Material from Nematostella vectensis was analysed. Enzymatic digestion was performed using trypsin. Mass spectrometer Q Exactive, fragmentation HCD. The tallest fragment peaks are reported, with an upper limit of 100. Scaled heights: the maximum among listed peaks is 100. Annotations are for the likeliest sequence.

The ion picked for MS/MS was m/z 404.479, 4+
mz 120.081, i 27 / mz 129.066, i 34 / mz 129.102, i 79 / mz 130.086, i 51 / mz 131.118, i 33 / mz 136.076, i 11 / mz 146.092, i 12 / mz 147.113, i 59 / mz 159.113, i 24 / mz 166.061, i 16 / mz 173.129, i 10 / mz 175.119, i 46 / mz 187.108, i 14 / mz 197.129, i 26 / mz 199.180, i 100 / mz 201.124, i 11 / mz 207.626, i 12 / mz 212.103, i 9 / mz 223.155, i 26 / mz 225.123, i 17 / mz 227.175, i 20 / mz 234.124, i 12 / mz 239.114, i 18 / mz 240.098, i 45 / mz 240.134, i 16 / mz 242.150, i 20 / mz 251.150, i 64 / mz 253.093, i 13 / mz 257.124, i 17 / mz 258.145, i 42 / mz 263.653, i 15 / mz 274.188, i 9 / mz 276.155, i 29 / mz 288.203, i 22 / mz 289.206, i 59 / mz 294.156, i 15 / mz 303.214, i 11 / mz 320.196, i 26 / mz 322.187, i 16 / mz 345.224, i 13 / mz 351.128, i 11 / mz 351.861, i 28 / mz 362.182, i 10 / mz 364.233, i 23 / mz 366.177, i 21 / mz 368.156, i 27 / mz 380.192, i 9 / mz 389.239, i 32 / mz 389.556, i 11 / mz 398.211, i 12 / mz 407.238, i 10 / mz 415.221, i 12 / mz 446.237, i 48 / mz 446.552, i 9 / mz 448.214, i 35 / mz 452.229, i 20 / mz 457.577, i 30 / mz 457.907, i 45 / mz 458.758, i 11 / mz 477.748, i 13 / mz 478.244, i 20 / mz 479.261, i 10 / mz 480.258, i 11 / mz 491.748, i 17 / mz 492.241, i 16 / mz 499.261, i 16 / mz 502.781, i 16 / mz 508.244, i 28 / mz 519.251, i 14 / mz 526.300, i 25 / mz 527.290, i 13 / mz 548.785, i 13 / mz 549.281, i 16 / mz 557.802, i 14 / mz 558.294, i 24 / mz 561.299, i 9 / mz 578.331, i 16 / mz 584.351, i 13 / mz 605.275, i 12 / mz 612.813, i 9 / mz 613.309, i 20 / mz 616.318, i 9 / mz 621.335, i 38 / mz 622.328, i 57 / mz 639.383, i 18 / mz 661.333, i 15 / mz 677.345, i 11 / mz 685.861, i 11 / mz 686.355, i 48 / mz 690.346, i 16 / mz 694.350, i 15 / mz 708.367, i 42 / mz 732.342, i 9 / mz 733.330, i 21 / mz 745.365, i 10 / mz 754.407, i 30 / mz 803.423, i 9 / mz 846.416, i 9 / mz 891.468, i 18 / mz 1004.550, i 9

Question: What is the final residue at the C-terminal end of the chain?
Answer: Lysine (K)

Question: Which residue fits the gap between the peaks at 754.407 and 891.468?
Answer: Subtraction gives 137.061, which matches the residue mass of histidine (H) (137.059).

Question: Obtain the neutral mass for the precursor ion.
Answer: 1613.887 Da [(m/z − 1.00728) × 4].

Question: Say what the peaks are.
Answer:
ion	m/z
y1+ +K	147.113
y2+ +E	276.155
y3+ +L	389.239
y4+ +H	526.300
y4++	263.653
y5+ +L	639.383
y5++	320.196
y6+ +D	754.407
y7+ +H	891.468
y7++	446.237
y8+ +L	1004.550
y8++	502.781
b2+ +IL	227.175
y1-H2O+	129.102
y1-NH3+	130.086
y2-H2O+	258.145
y9-H2O++	557.802
y9-NH3++	558.294
y10-NH3++	622.328
y11-H2O++	685.861
y11-NH3++	686.355
b8-NH3++	480.258
a2+	199.180
int HLE-H2O	362.182
int LHL	364.233
int LHD	366.177
int HLE	380.192
int LHDL	479.261

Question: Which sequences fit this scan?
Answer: ILQQQLHDLHLEK
Est. probability: 99%